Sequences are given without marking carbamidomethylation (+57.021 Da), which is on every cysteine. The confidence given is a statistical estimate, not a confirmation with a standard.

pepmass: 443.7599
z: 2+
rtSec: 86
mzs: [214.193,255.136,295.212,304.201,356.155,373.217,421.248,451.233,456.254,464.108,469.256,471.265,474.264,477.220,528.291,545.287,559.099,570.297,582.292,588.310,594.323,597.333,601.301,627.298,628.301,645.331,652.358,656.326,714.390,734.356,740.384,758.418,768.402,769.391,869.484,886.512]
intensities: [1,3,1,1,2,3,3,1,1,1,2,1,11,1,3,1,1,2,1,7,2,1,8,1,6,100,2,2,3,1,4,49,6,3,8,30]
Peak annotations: 373.217 (y3 +TPR); 474.264 (y4 +T); 588.310 (y5 +N); 645.331 (y6 +G); 758.418 (y7 +I); 456.254 (y4-18); 570.297 (y5-18); 628.301 (y6-17); 597.333 (b6-18); 214.193 (a2); 886.512 (parent)
Putative IDs:
* KIGNTTPR, probability 99%
Modifications: none
Theoretical neutral mass: 885.5032 Da
Mass error: +2.3 ppm
Bonds covered: 5 of 7
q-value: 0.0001
Protein: TonB-linked outer membrane protein, SusC/RagA family (SAMN05444388_102376, A0A1M5J463)
Protein positions: 919-926
Stretches of unproven order: T6-R8

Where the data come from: Sample origin: Flavobacterium johnsoniae. Digested with trypsin. Instrument for these spectra: timsTOF Pro.